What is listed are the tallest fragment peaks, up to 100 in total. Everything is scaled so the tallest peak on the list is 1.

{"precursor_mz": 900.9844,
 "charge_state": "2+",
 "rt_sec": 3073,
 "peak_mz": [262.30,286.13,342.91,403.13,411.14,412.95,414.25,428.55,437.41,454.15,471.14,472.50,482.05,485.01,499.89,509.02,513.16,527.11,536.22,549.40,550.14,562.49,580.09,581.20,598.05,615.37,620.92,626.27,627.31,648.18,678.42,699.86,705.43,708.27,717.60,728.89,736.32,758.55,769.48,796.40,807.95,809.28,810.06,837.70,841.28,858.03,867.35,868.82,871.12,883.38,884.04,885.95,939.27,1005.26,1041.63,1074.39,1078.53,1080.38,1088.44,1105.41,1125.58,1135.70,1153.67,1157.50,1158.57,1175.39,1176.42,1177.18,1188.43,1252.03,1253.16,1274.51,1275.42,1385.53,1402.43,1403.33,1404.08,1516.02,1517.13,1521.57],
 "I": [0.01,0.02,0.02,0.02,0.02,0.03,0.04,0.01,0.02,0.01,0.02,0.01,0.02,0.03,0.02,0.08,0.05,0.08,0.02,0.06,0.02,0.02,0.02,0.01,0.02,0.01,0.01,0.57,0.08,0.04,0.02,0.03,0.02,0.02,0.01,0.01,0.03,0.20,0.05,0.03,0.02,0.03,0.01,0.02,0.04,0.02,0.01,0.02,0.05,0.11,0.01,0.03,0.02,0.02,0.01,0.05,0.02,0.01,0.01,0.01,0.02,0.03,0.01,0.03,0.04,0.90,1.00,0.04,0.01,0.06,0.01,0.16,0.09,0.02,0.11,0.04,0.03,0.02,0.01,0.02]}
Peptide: DAVIGAVPESTLVSSIDK (confidence 99%)
Modified residues: none
Formula: C78H133N19O29
Intensity explained: 50%
Cleavages seen: 6 of 17
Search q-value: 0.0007
Observed mass: 1799.954 Da
Order not fixed by the main ion series: D1-V3, G5-A6, P8-S10, T11-L12, V13-K18
Explained peaks: 286.13 is b3, 509.02 is b6-H2O, 527.11 is b6, 626.27 is b7, 627.31 is b7 isotope, 648.18 is y6, 758.55 is y15++, 939.27 is b10, 1157.50 is y11-H2O, 1158.57 is y11-NH3, 1175.39 is y11, 1274.51 is y12, 1275.42 is y12 isotope, 1402.43 is y14, 1403.33 is y14 isotope, 1521.57 is b16-H2O

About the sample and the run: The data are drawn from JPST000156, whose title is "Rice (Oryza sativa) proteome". The sample is from Oryza sativa. Conditions of this sample: material: undifferentiated cultured cells; extract: tryptic digest; fraction: SCX flow-through. The digest was prepared with trypsin. The peptide ions were fragmented by CID; the mass spectrometer was LTQ Orbitrap. Low-resolution MS/MS; allow 0.5 m/z on fragment masses.